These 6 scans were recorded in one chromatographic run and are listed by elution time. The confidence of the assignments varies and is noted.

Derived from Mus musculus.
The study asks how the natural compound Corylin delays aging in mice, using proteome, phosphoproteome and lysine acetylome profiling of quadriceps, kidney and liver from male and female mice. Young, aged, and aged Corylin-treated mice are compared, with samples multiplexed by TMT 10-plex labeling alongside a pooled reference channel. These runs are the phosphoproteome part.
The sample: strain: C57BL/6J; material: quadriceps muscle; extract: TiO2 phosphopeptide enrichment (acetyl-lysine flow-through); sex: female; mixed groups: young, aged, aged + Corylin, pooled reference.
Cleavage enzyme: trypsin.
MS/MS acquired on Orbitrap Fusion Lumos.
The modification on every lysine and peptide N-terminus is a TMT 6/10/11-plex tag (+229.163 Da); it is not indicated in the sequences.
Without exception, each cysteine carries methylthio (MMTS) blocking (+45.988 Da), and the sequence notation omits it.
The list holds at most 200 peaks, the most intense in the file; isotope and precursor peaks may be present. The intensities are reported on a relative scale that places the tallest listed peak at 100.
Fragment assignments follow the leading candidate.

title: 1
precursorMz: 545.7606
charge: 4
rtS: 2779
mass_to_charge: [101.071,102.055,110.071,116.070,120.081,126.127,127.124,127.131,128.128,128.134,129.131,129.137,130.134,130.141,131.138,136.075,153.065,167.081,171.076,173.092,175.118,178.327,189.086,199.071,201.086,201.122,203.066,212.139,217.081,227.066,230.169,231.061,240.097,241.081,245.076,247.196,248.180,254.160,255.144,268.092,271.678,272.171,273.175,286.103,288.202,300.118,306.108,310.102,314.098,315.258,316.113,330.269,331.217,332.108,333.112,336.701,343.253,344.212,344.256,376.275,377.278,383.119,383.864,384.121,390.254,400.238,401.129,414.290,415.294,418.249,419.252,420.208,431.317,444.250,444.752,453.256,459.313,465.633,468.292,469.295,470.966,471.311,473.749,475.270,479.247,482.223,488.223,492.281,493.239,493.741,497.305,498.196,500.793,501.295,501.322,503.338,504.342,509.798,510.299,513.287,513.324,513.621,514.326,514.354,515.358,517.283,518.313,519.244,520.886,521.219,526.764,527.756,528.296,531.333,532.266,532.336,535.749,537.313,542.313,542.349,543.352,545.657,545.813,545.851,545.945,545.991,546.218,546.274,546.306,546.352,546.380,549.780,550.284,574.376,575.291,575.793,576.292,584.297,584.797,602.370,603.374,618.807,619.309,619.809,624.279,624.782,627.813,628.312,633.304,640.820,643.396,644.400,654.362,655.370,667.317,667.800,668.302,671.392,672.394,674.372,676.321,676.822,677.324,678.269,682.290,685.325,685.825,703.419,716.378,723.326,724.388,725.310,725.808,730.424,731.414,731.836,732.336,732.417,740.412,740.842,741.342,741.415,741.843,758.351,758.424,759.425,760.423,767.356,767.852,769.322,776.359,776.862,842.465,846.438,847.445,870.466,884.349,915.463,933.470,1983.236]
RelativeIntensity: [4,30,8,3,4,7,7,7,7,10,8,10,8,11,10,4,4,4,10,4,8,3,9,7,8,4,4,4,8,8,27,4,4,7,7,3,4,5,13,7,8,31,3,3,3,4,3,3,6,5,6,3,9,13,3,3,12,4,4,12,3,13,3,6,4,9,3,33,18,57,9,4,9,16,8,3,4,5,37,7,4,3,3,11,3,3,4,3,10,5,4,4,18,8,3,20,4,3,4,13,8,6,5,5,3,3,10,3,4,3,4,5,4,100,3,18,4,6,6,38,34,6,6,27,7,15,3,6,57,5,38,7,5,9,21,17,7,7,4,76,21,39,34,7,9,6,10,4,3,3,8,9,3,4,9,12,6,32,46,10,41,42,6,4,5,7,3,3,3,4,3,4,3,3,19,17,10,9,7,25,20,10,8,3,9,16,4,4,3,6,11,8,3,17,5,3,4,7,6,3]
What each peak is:
| m/z | ion |
|---|---|
| 175.118 | y1 +R |
| 272.171 | y2 +P |
| 468.292 | y4 +PV |
| 493.239 | y8^2 |
| 549.780 | y9^2 +L |
| 624.279 | y10^2 +C |
| 667.800 | y11^2 +S |
| 725.310 | y12^2 +D |
| 331.217 | b1 +T |
| 418.249 | b2 +S |
| 531.333 | b3 +L |
| 602.370 | b4 +A |
| 731.414 | b5 +E |
| 846.438 | b6 +D |
| 933.470 | b7 +S |
| 254.160 | y2-18 |
| 255.144 | y2-17 |
| 537.313 | y5-98 |
| 674.372 | y6-98 |
| 444.250 | y8-98^2 |
| 500.793 | y9-98^2 |
| 575.291 | y10-98^2 |
| 618.807 | y11-98^2 |
| 676.321 | y12-98^2 |
| 740.842 | y13-98^2 |
| 776.359 | y14-98^2 |
| 400.238 | b2-18 |
| 513.324 | b3-18 |
| 915.463 | b7-18 |
| 390.254 | a2 |
| 503.338 | a3 |
| 574.376 | a4 |
| 703.419 | a5 |
| 173.092 | internal AE-28 |
| 201.086 | internal AE |
| 201.122 | internal SL |
| 203.066 | internal DS |
| 217.081 | internal ED-28 |
| 227.066 | internal ED-18 |
| 245.076 | internal ED |
| 314.098 | internal EDS-18 |
| 316.113 | internal AED |
| 332.108 | internal EDS |
| 102.055 | imm E |
| 110.071 | imm H |
| 230.169 | tag ion |
| 126.127 | reporter ion |
| 127.124 | reporter ion |
| 127.131 | reporter ion |
| 128.128 | reporter ion |
| 128.134 | reporter ion |
| 129.131 | reporter ion |
| 129.137 | reporter ion |
| 130.134 | reporter ion |
| 130.141 | reporter ion |
| 131.138 | reporter ion |
| 273.175 | y2 iso1 |
| 333.112 | internal EDS iso1 |
| 419.252 | b2 iso1 |
| 444.752 | y8-98^2 iso1 |
| 469.295 | y4 iso1 |
| 493.741 | y8^2 iso1 |
| 501.295 | y9-98^2 iso1 |
| 504.342 | a3 iso1 |
| 514.326 | b3-18 iso1 |
| 532.336 | b3 iso1 |
| 550.284 | y9^2 iso1 |
| 575.793 | y10-98^2 iso1 |
| 576.292 | y10-98^2 iso2 |
| 603.374 | b4 iso1 |
| 619.309 | y11-98^2 iso1 |
| 619.809 | y11-98^2 iso2 |
| 624.782 | y10^2 iso1 |
| 668.302 | y11^2 iso1 |
| 676.822 | y12-98^2 iso1 |
| 677.324 | y12-98^2 iso2 |
| 725.808 | y12^2 iso1 |
| 732.417 | b5 iso1 |
| 741.342 | y13-98^2 iso1 |
| 741.843 | y13-98^2 iso2 |
| 776.862 | y14-98^2 iso1 |
| 847.445 | b6 iso1 |
Candidate: TSLAEDSCLGRHS[Phospho]PVPR - 99%
Modifications: phosphorylation on S13

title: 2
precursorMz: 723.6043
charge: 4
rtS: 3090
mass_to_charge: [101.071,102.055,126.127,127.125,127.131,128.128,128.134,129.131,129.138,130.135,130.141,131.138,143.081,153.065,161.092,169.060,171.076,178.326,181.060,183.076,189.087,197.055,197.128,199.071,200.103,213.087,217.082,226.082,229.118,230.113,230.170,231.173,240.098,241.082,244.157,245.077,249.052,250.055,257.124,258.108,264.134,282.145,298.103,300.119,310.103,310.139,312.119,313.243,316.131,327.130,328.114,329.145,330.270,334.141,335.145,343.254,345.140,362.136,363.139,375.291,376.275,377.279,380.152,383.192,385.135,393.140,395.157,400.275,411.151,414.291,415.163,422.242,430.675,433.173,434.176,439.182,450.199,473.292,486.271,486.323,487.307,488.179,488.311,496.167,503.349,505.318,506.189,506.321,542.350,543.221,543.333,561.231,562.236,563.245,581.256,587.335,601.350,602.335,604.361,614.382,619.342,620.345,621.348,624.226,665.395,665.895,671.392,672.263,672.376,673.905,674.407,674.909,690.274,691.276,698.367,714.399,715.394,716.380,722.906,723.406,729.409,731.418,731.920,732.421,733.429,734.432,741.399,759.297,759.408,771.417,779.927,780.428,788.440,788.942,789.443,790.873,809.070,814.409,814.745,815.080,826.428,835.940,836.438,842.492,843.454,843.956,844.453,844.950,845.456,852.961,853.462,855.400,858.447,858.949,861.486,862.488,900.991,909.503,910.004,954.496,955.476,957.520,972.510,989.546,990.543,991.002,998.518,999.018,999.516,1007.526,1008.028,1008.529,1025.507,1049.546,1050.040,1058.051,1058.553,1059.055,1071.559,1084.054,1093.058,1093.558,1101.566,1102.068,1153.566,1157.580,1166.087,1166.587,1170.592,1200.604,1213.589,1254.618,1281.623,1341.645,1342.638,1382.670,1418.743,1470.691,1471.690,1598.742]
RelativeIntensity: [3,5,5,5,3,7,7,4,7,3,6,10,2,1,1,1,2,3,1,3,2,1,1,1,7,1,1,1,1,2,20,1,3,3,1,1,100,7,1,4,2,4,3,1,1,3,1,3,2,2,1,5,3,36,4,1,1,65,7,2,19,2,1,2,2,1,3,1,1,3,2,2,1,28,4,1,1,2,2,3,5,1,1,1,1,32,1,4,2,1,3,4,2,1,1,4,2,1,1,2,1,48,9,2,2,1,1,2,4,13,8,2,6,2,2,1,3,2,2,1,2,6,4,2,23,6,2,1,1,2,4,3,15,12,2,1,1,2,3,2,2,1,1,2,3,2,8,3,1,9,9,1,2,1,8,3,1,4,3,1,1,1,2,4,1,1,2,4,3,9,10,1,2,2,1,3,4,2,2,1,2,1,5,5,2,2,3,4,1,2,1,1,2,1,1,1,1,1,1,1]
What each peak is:
| m/z | ion |
|---|---|
| 376.275 | y1 +K |
| 505.318 | y2 +E |
| 620.345 | y3 +D |
| 733.429 | y4 +L |
| 861.486 | y5 +Q |
| 989.546 | y6 +Q |
| 673.905 | y7^2 +K |
| 731.418 | y8^2 +D |
| 788.440 | y9^2 +N |
| 852.961 | y10^2 +E |
| 1084.054 | y14^2 |
| 487.307 | y2-18 |
| 244.157 | y2-18^2 |
| 602.335 | y3-18 |
| 844.453 | y5-17 |
| 422.242 | y5-18^2 |
| 972.510 | y6-17 |
| 486.271 | y6-18^2 |
| 665.395 | y7-17^2 |
| 779.927 | y9-17^2 |
| 362.136 | internal M[Oxidation]DV |
| 587.335 | internal NDK |
| 601.350 | internal DKQ |
| 614.382 | internal KQQ |
| 715.394 | internal NDKQ |
| 716.380 | internal ENDK |
| 729.409 | internal DKQQ |
| 101.071 | imm Q |
| 102.055 | imm E |
| 230.170 | tag ion |
| 126.127 | reporter ion |
| 127.125 | reporter ion |
| 127.131 | reporter ion |
| 128.128 | reporter ion |
| 128.134 | reporter ion |
| 129.131 | reporter ion |
| 129.138 | reporter ion |
| 130.135 | reporter ion |
| 130.141 | reporter ion |
| 131.138 | reporter ion |
| 231.173 | tag ion iso1 |
| 363.139 | internal M[Oxidation]DV iso1 |
| 377.279 | y1 iso1 |
| 488.311 | y2-18 iso1 |
| 506.321 | y2 iso1 |
| 621.348 | y3 iso1 |
| 665.895 | y7-17^2 iso1 |
| 674.407 | y7^2 iso1 |
| 674.909 | y7^2 iso2 |
| 731.920 | y8^2 iso1 |
| 732.421 | y8^2 iso2 |
| 734.432 | y4 iso1 |
| 780.428 | y9-17^2 iso1 |
| 788.942 | y9^2 iso1 |
| 789.443 | y9^2 iso2 |
| 845.456 | y5-17 iso1 |
| 853.462 | y10^2 iso1 |
| 862.488 | y5 iso1 |
| 990.543 | y6 iso1 |
Candidate: AQES[Phospho]TM[Oxidation]DVENDKQQLDEK - 55%; or AQEST[Phospho]M[Oxidation]DVENDKQQLDEK - 40%
The peaks do not settle the modification site.

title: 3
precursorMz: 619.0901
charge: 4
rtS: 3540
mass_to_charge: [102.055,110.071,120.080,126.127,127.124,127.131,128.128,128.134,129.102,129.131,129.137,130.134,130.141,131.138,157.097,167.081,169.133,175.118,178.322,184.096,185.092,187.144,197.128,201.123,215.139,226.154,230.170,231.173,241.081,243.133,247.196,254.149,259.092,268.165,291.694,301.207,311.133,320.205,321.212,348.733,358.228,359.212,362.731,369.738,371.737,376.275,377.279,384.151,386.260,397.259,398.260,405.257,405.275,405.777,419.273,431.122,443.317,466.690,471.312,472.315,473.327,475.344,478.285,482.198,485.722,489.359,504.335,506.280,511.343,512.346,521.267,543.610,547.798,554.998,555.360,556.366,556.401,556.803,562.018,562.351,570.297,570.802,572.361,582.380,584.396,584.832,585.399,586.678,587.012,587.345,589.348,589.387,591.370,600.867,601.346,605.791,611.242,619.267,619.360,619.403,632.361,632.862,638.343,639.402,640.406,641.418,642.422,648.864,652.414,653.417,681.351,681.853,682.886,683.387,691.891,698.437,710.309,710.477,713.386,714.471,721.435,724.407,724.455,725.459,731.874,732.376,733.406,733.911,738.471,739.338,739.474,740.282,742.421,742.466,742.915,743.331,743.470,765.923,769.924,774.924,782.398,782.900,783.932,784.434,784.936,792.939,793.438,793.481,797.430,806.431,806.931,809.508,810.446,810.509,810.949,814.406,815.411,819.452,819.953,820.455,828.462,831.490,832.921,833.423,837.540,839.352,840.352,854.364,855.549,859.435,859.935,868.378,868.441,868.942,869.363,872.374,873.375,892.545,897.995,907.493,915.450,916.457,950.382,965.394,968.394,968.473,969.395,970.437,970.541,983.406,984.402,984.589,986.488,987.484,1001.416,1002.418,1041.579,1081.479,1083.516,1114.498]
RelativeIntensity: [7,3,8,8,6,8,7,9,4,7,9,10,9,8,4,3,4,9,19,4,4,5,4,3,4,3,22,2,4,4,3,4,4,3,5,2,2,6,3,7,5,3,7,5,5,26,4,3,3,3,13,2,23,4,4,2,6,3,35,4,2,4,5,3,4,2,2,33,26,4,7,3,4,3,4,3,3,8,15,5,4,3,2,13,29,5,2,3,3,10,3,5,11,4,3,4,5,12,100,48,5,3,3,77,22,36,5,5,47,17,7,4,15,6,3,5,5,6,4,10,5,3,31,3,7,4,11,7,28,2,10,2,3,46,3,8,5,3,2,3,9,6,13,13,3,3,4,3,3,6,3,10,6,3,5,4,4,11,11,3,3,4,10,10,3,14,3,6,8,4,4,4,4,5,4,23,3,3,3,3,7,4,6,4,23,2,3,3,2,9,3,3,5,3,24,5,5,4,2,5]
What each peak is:
| m/z | ion |
|---|---|
| 175.118 | y1 +R |
| 555.360 | y5 |
| 652.414 | y6 +P |
| 681.351 | y12^2 |
| 731.874 | y13^2 +T |
| 782.398 | y14^2 +T |
| 832.921 | y15^2 +T |
| 868.441 | y16^2 +A |
| 398.260 | b2 +PA |
| 511.343 | b3 +I |
| 582.380 | b4 +A |
| 639.402 | b5 +G |
| 738.471 | b6 +V |
| 809.508 | b7 +A |
| 721.435 | y7-98 |
| 907.493 | y9-98 |
| 632.361 | y12-98^2 |
| 682.886 | y13-98^2 |
| 733.406 | y14-98^2 |
| 783.932 | y15-98^2 |
| 859.435 | y16-18^2 |
| 892.545 | b8-18 |
| 819.452 | b15-17^2 |
| 710.477 | a6 |
| 268.165 | internal PAV |
| 230.170 | tag ion |
| 126.127 | reporter ion |
| 127.124 | reporter ion |
| 127.131 | reporter ion |
| 128.128 | reporter ion |
| 128.134 | reporter ion |
| 129.131 | reporter ion |
| 129.137 | reporter ion |
| 130.134 | reporter ion |
| 130.141 | reporter ion |
| 131.138 | reporter ion |
| 231.173 | tag ion iso1 |
| 512.346 | b3 iso1 |
| 556.366 | y5 iso1 |
| 632.862 | y12-98^2 iso1 |
| 640.406 | b5 iso1 |
| 653.417 | y6 iso1 |
| 681.853 | y12^2 iso1 |
| 683.387 | y13-98^2 iso1 |
| 732.376 | y13^2 iso1 |
| 733.911 | y14-98^2 iso1 |
| 739.474 | b6 iso1 |
| 782.900 | y14^2 iso1 |
| 784.434 | y15-98^2 iso1 |
| 784.936 | y15-98^2 iso2 |
| 810.509 | b7 iso1 |
| 819.953 | b15-17^2 iso1 |
| 820.455 | b15-17^2 iso2 |
| 833.423 | y15^2 iso1 |
| 859.935 | y16-18^2 iso1 |
| 868.942 | y16^2 iso1 |
Candidate: PAIAGVATTTSLRADS[Phospho]PPAVIR - 95%
Modifications: phosphorylation on S16

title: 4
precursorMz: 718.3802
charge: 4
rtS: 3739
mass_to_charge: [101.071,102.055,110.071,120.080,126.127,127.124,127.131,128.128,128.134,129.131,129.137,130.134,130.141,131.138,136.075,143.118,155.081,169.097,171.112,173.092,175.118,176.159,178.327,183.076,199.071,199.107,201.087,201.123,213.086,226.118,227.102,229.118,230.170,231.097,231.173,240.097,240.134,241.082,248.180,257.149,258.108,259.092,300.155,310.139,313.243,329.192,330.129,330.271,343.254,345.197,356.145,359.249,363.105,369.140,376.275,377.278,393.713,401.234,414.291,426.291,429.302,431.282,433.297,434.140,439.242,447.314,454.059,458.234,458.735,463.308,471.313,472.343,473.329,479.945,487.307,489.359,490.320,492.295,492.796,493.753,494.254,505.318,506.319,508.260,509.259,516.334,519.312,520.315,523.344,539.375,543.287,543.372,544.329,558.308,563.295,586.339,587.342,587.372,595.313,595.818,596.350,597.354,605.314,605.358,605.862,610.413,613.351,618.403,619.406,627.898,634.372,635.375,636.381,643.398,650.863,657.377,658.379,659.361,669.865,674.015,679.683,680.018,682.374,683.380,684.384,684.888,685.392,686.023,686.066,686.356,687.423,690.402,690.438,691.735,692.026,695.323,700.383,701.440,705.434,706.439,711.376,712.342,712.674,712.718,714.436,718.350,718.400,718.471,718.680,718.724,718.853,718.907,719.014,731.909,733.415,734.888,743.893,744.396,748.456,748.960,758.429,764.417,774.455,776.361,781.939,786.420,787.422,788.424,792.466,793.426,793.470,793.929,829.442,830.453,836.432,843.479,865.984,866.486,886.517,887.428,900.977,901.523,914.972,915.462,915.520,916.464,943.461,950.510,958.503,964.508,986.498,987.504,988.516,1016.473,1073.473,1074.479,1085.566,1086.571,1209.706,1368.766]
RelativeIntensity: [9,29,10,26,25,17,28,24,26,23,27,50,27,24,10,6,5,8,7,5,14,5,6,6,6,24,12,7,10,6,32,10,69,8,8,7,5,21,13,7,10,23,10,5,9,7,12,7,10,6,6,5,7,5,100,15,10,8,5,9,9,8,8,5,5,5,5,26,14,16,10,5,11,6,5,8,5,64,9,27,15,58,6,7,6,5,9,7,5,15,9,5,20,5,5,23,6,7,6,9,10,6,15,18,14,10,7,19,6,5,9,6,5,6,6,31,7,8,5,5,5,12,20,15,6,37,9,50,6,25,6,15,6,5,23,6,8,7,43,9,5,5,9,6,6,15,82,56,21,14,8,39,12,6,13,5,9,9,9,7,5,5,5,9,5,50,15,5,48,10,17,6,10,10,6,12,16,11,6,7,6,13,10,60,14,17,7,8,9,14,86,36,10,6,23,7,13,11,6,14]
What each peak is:
| m/z | ion |
|---|---|
| 376.275 | y1 +K |
| 505.318 | y2 +E |
| 618.403 | y3 +L |
| 705.434 | y4 +S |
| 792.466 | y5 +S |
| 595.313 | y12^3 |
| 343.254 | b1 +L |
| 471.313 | b2 +Q |
| 586.339 | b3 +D |
| 657.377 | b4 +A |
| 786.420 | b5 +E |
| 915.462 | b6 +E |
| 986.498 | b7 +A |
| 1085.566 | b8 +V |
| 359.249 | y1-17 |
| 487.307 | y2-18 |
| 687.423 | y4-18 |
| 774.455 | y5-18 |
| 758.429 | a5 |
| 958.503 | a7 |
| 300.155 | internal EAV |
| 330.129 | internal AEE |
| 544.329 | internal N[Deamidated]AK |
| 643.398 | internal VN[Deamidated]AK |
| 101.071 | imm Q |
| 102.055 | imm E |
| 230.170 | tag ion |
| 126.127 | reporter ion |
| 127.124 | reporter ion |
| 127.131 | reporter ion |
| 128.128 | reporter ion |
| 128.134 | reporter ion |
| 129.131 | reporter ion |
| 129.137 | reporter ion |
| 130.134 | reporter ion |
| 130.141 | reporter ion |
| 131.138 | reporter ion |
| 231.173 | tag ion iso1 |
| 377.278 | y1 iso1 |
| 506.319 | y2 iso1 |
| 587.342 | b3 iso1 |
| 619.406 | y3 iso1 |
| 658.379 | b4 iso1 |
| 706.439 | y4 iso1 |
| 787.422 | b5 iso1 |
| 788.424 | b5 iso2 |
| 793.470 | y5 iso1 |
| 916.464 | b6 iso1 |
| 987.504 | b7 iso1 |
| 988.516 | b7 iso2 |
| 1086.571 | b8 iso1 |
Candidate: LQDAEEAVEAVN[Deamidated]AKCSSLEK isolated at M+2 - 75%; or LQDAEEAVEAVNAKCSSLEK isolated at M+3 - 15%
A deamidated peptide is hard to tell from a heavier isotope of the unmodified one.

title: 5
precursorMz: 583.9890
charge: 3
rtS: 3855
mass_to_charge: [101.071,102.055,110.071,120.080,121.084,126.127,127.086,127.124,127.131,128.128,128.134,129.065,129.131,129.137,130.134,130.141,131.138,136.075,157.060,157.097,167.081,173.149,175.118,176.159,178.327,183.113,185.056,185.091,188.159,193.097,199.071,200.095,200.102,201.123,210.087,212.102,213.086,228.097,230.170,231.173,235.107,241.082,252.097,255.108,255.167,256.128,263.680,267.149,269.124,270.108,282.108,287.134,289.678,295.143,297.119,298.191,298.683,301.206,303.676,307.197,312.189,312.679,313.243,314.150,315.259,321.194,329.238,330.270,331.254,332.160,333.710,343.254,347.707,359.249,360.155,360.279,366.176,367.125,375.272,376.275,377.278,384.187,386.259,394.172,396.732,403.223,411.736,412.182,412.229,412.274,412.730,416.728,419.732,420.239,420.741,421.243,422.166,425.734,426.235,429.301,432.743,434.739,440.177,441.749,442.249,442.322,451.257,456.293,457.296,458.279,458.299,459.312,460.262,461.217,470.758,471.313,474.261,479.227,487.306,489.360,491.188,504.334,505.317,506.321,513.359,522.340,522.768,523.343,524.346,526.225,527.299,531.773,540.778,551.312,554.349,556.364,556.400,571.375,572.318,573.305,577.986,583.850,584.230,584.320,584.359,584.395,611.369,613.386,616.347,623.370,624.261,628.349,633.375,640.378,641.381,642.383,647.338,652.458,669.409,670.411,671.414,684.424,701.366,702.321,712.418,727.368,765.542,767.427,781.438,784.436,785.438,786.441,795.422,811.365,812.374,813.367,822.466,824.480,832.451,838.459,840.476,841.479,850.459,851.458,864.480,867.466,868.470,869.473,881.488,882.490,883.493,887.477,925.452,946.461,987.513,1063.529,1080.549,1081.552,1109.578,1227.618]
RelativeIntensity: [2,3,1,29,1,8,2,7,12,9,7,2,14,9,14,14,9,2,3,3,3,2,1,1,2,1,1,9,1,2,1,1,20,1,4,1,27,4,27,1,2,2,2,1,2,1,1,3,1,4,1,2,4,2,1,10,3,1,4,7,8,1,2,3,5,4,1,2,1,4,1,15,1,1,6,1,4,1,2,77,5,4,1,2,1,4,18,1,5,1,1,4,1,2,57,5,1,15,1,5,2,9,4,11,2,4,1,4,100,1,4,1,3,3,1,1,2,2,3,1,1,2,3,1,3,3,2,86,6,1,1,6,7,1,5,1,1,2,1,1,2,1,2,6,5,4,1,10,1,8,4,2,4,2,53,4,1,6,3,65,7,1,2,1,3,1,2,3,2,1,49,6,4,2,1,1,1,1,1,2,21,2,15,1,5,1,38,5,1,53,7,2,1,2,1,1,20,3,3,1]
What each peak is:
| m/z | ion |
|---|---|
| 376.275 | y1 +K |
| 523.343 | y2 +F |
| 670.411 | y3 +F |
| 767.427 | y4 +N[Ammonia-loss] |
| 864.480 | y5 +P |
| 432.743 | y5^2 |
| 1109.578 | y8 +ASS |
| 647.338 | y10^2 +PS |
| 343.254 | b1 +L |
| 457.296 | b2 +N |
| 554.349 | b3 +P |
| 641.381 | b4 +S |
| 712.418 | b5 +A |
| 1080.549 | b9 |
| 1227.618 | b10 +F |
| 359.249 | y1-17 |
| 623.370 | b4-18 |
| 781.438 | b6-18 |
| 868.470 | b7-18 |
| 1063.529 | b9-17 |
| 315.259 | a1 |
| 429.301 | a2 |
| 613.386 | a4 |
| 684.424 | a5 |
| 577.986 | precursor-18^3 |
| 157.097 | internal PS-28 |
| 167.081 | internal PS-18 |
| 185.091 | internal PS |
| 212.102 | internal NP |
| 256.128 | internal PSA |
| 267.149 | internal FF-28 |
| 282.108 | internal SPN[Ammonia-loss] |
| 295.143 | internal FF |
| 120.080 | imm F |
| 230.170 | tag ion |
| 126.127 | reporter ion |
| 127.124 | reporter ion |
| 127.131 | reporter ion |
| 128.128 | reporter ion |
| 128.134 | reporter ion |
| 129.131 | reporter ion |
| 129.137 | reporter ion |
| 130.134 | reporter ion |
| 130.141 | reporter ion |
| 131.138 | reporter ion |
| 121.084 | imm F iso1 |
| 231.173 | tag ion iso1 |
| 377.278 | y1 iso1 |
| 458.299 | b2 iso1 |
| 524.346 | y2 iso1 |
| 642.383 | b4 iso1 |
| 671.414 | y3 iso1 |
| 869.473 | b7-18 iso1 |
| 1081.552 | b9 iso1 |
Candidate: LNPSASSPN[Ammonia-loss]FFK - 75%

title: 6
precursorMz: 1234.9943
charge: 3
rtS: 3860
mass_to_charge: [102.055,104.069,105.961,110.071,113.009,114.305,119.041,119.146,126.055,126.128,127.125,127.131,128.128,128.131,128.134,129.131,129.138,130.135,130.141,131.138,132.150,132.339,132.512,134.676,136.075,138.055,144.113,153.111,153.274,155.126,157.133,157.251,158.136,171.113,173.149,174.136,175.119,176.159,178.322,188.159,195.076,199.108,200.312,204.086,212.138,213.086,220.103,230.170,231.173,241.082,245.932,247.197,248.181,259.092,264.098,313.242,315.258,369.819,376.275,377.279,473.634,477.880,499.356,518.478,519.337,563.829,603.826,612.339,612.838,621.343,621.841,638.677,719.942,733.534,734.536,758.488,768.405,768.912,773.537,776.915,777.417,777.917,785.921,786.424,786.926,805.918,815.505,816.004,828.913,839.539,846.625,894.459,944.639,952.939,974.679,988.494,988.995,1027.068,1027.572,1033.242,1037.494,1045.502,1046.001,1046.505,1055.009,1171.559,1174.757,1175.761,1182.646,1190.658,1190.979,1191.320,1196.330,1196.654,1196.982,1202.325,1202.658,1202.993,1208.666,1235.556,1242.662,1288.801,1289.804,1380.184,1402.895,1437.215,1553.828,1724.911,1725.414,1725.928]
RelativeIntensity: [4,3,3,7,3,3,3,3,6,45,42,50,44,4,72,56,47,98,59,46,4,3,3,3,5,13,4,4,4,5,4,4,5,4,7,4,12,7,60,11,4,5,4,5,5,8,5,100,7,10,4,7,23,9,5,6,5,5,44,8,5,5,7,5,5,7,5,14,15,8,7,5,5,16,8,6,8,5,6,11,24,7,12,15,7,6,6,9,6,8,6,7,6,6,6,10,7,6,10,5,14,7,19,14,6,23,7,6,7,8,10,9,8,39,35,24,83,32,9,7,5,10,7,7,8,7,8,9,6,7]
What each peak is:
| m/z | ion |
|---|---|
| 376.275 | y1 +K |
| 733.534 | y2 +K |
| 846.625 | y3 +L |
| 974.679 | y4 +Q |
| 1174.757 | y6 +AE |
| 1288.801 | y7 +N |
| 815.505 | y10^2 +DIL |
| 499.356 | b2 +LR |
| 839.539 | b5 +PSR |
| 563.829 | b8^2 +SAE |
| 621.343 | b9^2 +D |
| 785.921 | b12^2 +LTD |
| 1380.184 | y20-17^2 |
| 612.339 | b9-18^2 |
| 612.838 | b9-17^2 |
| 1553.828 | b12-17 |
| 776.915 | b12-18^2 |
| 777.417 | b12-17^2 |
| 805.918 | b13-17^2 |
| 1045.502 | b17-98^2 |
| 315.258 | a1 |
| 102.055 | imm E |
| 136.075 | imm Y |
| 230.170 | tag ion |
| 126.128 | reporter ion |
| 127.125 | reporter ion |
| 127.131 | reporter ion |
| 128.128 | reporter ion |
| 128.131 | reporter ion |
| 128.134 | reporter ion |
| 129.131 | reporter ion |
| 129.138 | reporter ion |
| 130.135 | reporter ion |
| 130.141 | reporter ion |
| 131.138 | reporter ion |
| 231.173 | tag ion iso1 |
| 377.279 | y1 iso1 |
| 621.841 | b9^2 iso1 |
| 734.536 | y2 iso1 |
| 777.917 | b12-17^2 iso1 |
| 786.424 | b12^2 iso1 |
| 786.926 | b12^2 iso2 |
| 816.004 | y10^2 iso1 |
| 1046.001 | b17-98^2 iso1 |
| 1046.505 | b17-98^2 iso2 |
| 1175.761 | y6 iso1 |
| 1289.804 | y7 iso1 |
Candidate: LRPSRSAEDLTDGS[Phospho]YDDILNAEQLKK isolated at M+1 - 55%; or LRPSRSAEDLT[Phospho]DGSYDDILNAEQLKK isolated at M+1 - 35%
The peaks do not settle the modification site.